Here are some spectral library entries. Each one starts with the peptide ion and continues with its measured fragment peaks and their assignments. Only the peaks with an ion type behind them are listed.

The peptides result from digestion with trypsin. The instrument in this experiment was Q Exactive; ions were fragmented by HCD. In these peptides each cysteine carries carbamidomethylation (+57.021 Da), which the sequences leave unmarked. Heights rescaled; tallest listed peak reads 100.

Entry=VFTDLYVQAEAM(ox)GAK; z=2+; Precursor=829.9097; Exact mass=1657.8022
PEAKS
120.081 <81> <imm. F>
129.102 <24> <y1-H2O>
130.086 <7> <y1-NH3>
136.076 <51> <imm. Y>
147.113 <14> <y1>
201.123 <9> <y2-NH3>
217.082 <18> <TD internal>
219.149 <100> <a2>
229.118 <14> <DL internal>
235.144 <9> <YV-CO internal>
247.144 <69> <b2>
249.123 <15> <FT internal>
249.160 <7> <LY-CO internal>
263.139 <9> <YV internal>
275.171 <18> <y3>
277.155 <13> <LY internal>
330.165 <36> <TDL internal>
346.140 <16> <FTD-H2O internal>
348.191 <11> <b3>
358.208 <16> <y4-CH4SO>
364.150 <57> <FTD internal>
392.181 <12> <DLY internal>
422.207 <16> <y4>
429.246 <19> <y5-CH4SO>
445.209 <12> <b4-H2O>
463.219 <22> <b4>
477.235 <19> <FTDL internal>
493.246 <25> <y5>
548.309 <13> <a5>
558.290 <19> <b5-H2O>
576.303 <9> <b5>
622.286 <20> <y6>
629.326 <24> <y7-CH4SO>
693.322 <30> <y7>
721.355 <9> <b6-H2O>
739.368 <15> <b6>
757.384 <26> <y8-CH4SO>
803.367 <8> <y8-H2O>
804.356 <18> <y8-NH3>
821.380 <39> <y8>
856.452 <42> <y9-CH4SO>
920.450 <58> <y9>
1019.516 <43> <b9-H2O>
1083.514 <46> <y10>
1132.603 <8> <y11-CH4SO>
1196.600 <9> <y11>
1247.630 <9> <y12-CH4SO>
1311.623 <8> <y12>
1348.676 <15> <y13-CH4SO>
1412.674 <12> <y13>
How sure: 99%

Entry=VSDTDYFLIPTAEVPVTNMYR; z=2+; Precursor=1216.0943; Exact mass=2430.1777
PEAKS
175.119 <3> <y1>
203.066 <2> <SD internal>
217.081 <2> <DT internal>
227.175 <2> <LI internal>
251.102 <2> <DY-CO internal>
261.159 <3> <FL internal>
279.097 <3> <DY internal>
283.143 <3> <YF-CO internal>
304.113 <3> <SDT internal>
311.138 <6> <YF internal>
332.108 <2> <DTD internal>
380.144 <4> <TDY internal>
399.187 <3> <PTAE internal>
419.140 <5> <SDTD internal>
424.222 <5> <YFL internal>
426.165 <6> <DYF internal>
495.170 <2> <DTDY internal>
498.257 <2> <PTAEV internal>
500.196 <2> <b5-H2O>
518.209 <4> <b5>
527.213 <3> <TDYF internal>
539.249 <4> <DYFL internal>
663.260 <2> <b6-H2O>
681.272 <3> <b6>
684.312 <2> <y5>
810.330 <2> <b7-H2O>
828.338 <4> <b7>
863.406 <3> <y7-NH3>
880.433 <14> <y7>
923.413 <3> <b8-H2O>
941.423 <5> <b8>
979.502 <7> <y8>
1108.544 <3> <y9>
1179.585 <2> <y10>
1280.629 <2> <y11>
1359.671 <3> <y12-H2O>
1360.667 <5> <y12-NH3>
1377.682 <98> <y12>
1378.684 <100> <y12 13C>
1490.766 <12> <y13>
1491.768 <15> <y13 13C>
1603.850 <7> <y14>
1604.851 <9> <y14 13C>
1750.923 <3> <y15>
1751.922 <6> <y15 13C>
How sure: 99%

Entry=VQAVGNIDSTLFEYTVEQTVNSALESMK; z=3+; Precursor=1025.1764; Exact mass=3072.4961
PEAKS
211.107 <24> <b2-NH3>
215.138 <17> <TL internal>
228.134 <98> <b2>
229.118 <17> <ID internal>
249.123 <7> <FE-CO internal>
277.118 <37> <FE internal>
278.152 <18> <y2>
299.171 <100> <b3>
312.154 <12> <TVE-H2O internal>
330.165 <12> <TVE internal>
357.176 <14> <VEQ internal>
365.185 <54> <y3>
370.244 <11> <a4>
398.238 <25> <b4>
440.213 <13> <y8^2>
455.260 <22> <b5>
476.216 <11> <y4-H2O>
494.228 <46> <y4>
552.277 <22> <b6-NH3>
607.311 <37> <y5>
665.359 <12> <b7-NH3>
678.348 <25> <y6>
682.386 <21> <b7>
765.379 <45> <y7>
797.415 <12> <b8>
862.398 <12> <y8-NH3>
879.421 <83> <y8>
967.478 <13> <b10-H2O>
978.493 <56> <y9>
1079.537 <62> <y10>
1098.577 <18> <b11>
1190.577 <16> <y11-NH3>
1207.596 <44> <y11>
1318.634 <21> <y12-H2O>
1336.644 <65> <y12>
1374.685 <17> <b13>
1435.709 <21> <y13>
1436.706 <23> <y13 13C>
1520.732 <7> <b14-NH3>
1536.752 <16> <y14>
1537.764 <21> <y14 13C>
1699.816 <12> <y15>
1700.820 <15> <y15 13C>
How sure: 99%